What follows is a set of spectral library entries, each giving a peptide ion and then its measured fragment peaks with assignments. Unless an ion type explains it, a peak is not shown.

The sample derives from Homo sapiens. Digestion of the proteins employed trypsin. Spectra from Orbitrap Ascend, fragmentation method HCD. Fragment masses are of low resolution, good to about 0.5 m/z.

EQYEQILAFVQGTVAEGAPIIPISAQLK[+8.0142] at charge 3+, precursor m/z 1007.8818
1087.7 100 "y_10"
764.5 77 "y_7"
1215.7 32 "y_12"
877.6 20 "y_8"
791.3 20 "b_6"
554.4 17 "y_5"
1088.8 17 "y_10 iso1"
975.6 17 "b_8"
1415.8 16 "y_14"
258.0 16 "b_2"
421.1 14 "b_3"
1158.7 14 "y_11"
532.2 13 "b_4-H2O"
957.6 13 "b_8-H2O"
382.8 11 "y_7^2"
403.2 11 "b_3-H2O"
1122.6 10 "b_9"
544.4 10 "y_10^2"
746.5 10 "y_7-H2O"
467.4 9 "y_4"
678.3 9 "b_5"
1221.6 9 "b_10"
792.3 9 "b_6 iso1"
1344.9 8 "y_13"
958.6 8 "b_8-H2O iso1"
667.2 8 "y_6"
765.5 8 "y_7 iso1"
923.5 8 "b_17-H2O^2"
Est. probability: 0.99

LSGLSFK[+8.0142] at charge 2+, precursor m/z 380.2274
646.4 100 "y_6"
559.4 42 "y_5"
389.2 36 "y_3"
302.2 30 "y_2"
155.1 24 "y_1"
137.1 22 "y_1-H2O"
173.1 21 "a_2"
258.1 13 "b_3"
120.1 11 "immonium F"
201.1 9 "b_2"
628.4 9 "y_6-H2O"
240.1 8 "b_3-H2O"
502.3 8 "y_4"
284.2 5 "y_2-H2O"
183.1 2 "b_2-H2O"
541.3 2 "y_5-H2O"
Est. probability: 0.99

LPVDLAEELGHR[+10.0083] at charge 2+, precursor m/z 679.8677
1049.6 100 "y_9"
623.4 88 "y_11^2"
821.4 76 "y_7"
425.2 49 "b_4"
1148.7 48 "y_10"
750.4 44 "y_6"
934.5 38 "y_8"
492.3 23 "y_4"
621.3 19 "y_5"
185.1 18 "y_1"
183.1 18 "a_2"
670.9 17 "precursor-H2O^2"
379.3 17 "y_3"
397.2 14 "a_4"
1131.6 11 "y_10-NH3"
1149.7 9 "y_10 iso1"
1245.6 8 "y_11"
803.4 8 "y_7-H2O"
282.1 8 "a_3"
538.4 7 "b_5"
1031.4 7 "y_9-H2O"
310.3 7 "b_3"
Est. probability: 0.99